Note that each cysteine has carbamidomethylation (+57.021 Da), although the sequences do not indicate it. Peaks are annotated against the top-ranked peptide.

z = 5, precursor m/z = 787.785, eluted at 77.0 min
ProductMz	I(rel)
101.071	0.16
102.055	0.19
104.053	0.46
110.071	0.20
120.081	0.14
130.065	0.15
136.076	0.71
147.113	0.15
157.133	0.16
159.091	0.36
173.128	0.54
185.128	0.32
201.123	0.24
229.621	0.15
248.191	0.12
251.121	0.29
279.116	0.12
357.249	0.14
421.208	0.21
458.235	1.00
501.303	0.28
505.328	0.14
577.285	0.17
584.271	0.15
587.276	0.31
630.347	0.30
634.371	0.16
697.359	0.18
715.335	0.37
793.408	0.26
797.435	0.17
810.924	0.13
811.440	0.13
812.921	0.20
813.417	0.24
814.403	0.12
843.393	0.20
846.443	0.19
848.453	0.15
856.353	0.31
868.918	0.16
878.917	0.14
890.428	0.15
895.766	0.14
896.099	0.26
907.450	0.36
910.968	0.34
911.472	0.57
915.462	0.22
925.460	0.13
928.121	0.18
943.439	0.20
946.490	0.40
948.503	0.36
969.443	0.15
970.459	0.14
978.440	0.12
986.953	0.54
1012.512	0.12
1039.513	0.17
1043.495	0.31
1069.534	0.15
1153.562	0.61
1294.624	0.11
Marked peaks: 458.24 = y4 | 229.62 = y4²⁺ | 587.28 = y5 | 715.34 = y6 | 843.39 = y7 | 878.92 = y14²⁺ | 943.44 = y15²⁺ | 986.95 = y16²⁺ | 1043.50 = y17²⁺ | 1294.62 = y21²⁺ | 895.77 = y22³⁺ | 928.12 = y23³⁺ | 185.13 = b2 | 1039.51 = b10 | 1153.56 = b11 | 577.29 = b11²⁺ | 868.92 = b16²⁺ | 925.46 = b17²⁺ | 978.44 = y16-NH3²⁺ | 157.13 = a2 | 173.13 = internal LS-CO | 201.12 = internal LS | 421.21 = internal PPPE | 584.27 = internal PPPEY | 697.36 = internal PPPEYL | 101.07 = Q immonium | 102.06 = E immonium | 110.07 = H immonium | 136.08 = Y immonium | 159.09 = W immonium | 896.10 = y22³⁺+i
Candidate: LALPGHAESYNPPPEYLLSEEERLAWEQQEPGER
Chance of being right: 90%
Formula: C175H260N46O58
Cleavages seen: 14 of 33
Protein: Ribosome biogenesis protein BOP1 (BOP1, Q14137)

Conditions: Source organism: Homo sapiens. Sample conditions: extract: whole proteome; method: triplex SILAC (light/medium/heavy), basic reversed-phase fractionation, Q Exactive; silac mix: light DMSO, medium lenalidomide 1 uM, heavy lenalidomide 10 uM; fraction: 01. Proteins were cut into peptides with trypsin. The fragments were produced by HCD.